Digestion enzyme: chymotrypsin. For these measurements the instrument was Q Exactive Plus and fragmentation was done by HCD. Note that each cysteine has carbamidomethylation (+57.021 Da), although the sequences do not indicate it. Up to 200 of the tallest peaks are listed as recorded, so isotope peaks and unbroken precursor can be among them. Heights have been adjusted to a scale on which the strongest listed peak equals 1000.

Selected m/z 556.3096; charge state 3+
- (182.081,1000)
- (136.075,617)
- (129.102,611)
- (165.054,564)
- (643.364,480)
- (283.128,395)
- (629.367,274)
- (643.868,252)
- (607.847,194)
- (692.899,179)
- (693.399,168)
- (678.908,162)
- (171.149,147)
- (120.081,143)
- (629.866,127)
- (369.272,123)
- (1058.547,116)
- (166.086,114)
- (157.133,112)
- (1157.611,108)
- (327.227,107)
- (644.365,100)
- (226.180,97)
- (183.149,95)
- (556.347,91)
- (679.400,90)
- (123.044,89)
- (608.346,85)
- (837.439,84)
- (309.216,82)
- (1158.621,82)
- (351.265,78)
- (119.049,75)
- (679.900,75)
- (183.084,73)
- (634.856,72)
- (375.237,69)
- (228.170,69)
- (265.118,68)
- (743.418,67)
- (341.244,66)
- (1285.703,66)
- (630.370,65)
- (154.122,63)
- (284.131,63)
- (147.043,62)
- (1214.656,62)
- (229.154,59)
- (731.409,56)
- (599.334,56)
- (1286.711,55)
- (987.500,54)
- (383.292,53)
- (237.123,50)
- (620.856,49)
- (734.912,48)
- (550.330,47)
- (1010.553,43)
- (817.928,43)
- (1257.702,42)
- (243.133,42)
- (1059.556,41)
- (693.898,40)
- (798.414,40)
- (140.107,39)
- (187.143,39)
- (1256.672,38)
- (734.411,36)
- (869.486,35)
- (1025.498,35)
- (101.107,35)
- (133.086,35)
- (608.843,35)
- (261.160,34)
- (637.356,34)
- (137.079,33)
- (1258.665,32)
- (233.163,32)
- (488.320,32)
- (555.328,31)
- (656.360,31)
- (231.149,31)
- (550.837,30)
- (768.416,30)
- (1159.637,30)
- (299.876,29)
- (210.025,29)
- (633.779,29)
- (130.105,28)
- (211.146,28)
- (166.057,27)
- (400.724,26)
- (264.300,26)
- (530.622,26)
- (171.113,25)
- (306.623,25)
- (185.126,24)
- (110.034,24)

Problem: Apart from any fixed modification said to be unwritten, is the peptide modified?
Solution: No, none.

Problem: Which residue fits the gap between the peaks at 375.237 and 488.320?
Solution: Peak-to-peak difference 113.083; matches leucine or isoleucine (L/I), residue mass 113.084.

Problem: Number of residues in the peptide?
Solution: Length: 14 residues.

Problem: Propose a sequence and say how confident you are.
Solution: KVFLENVIRDAVTY
Confidence: very strong, 99%
Also possible: none

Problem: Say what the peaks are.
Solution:
182.081 y1+
136.075 Imm-Y
643.364 b11++
283.128 y2+
643.868 b11++ M+1
607.847 b10++
692.899 b12++
693.399 b12++ M+1
120.081 Imm-F
644.365 b11++ M+2
608.346 b10++ M+1
837.439 y7+
183.084 y1+ M+1
634.856 b11-NH3++
375.237 b3+
228.170 b2+
265.118 y2-H2O+
743.418 b13++
1285.703 b11+
284.131 y2+ M+1
731.409 b6+
599.334 b10-NH3++
1286.711 b11+ M+1
734.912 b13-NH3++
550.330 b9++
243.133 int. LE
693.898 b12++ M+2
734.411 b13-H2O++
101.107 a1+
608.843 b10++ M+2
261.160 int. FL
137.079 Imm-Y M+1
233.163 int. FL-CO
488.320 b4+
550.837 b9++ M+1
211.146 b2-NH3+
171.113 int. AV

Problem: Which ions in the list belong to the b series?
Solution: b2, b3, b4, b6, b9, b10, b11, b12 and b13.

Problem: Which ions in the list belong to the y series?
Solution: y1, y2 and y7.

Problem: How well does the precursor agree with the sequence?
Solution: Calculated m/z: 556.3103; error: -1.2 ppm.